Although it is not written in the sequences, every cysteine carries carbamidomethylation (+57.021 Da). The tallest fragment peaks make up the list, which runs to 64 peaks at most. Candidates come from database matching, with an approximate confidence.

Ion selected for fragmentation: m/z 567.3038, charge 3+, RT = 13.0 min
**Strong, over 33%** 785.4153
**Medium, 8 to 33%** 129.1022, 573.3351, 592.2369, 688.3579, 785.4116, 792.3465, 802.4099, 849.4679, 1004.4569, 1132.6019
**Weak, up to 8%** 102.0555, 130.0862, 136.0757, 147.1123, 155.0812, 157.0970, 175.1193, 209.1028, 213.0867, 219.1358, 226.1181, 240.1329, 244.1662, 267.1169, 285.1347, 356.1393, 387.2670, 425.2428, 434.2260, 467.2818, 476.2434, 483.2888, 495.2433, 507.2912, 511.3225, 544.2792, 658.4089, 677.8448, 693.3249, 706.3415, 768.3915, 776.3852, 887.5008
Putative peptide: SKKQESNLPDGEVLR
Confidence in the match: 90%
Could also be: none found
Mods: none | Theoretical neutral mass: 1698.8901 Da | Error: -0.3 ppm | Share of listed intensity explained: 49% | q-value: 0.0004 | Source protein: Uncharacterized protein (CHLRE_06g298350v5, A8IP37) | Taxon: Chlamydomonas reinhardtii | Order taken from the database: S1-S6, P9-D10, G11-E12, V13-L14
Fragment matches: imm. E 102.0555, y1 175.1193, internal PD 213.0867, y3 387.2670, y5 573.3351, b6 688.3579, y7-NH3 768.3915, y7 785.4153, b7 802.4099

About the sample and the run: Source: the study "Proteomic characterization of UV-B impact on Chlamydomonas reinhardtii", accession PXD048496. The sample under study is from Chlamydomonas reinhardtii. Experimental condition: material: cells, membrane-enriched pellet; treatment: control (UV-B blocked); time: 16 h; medium: High Salt Medium. Protease: trypsin. Tandem mass spectra were obtained on Q Exactive HF.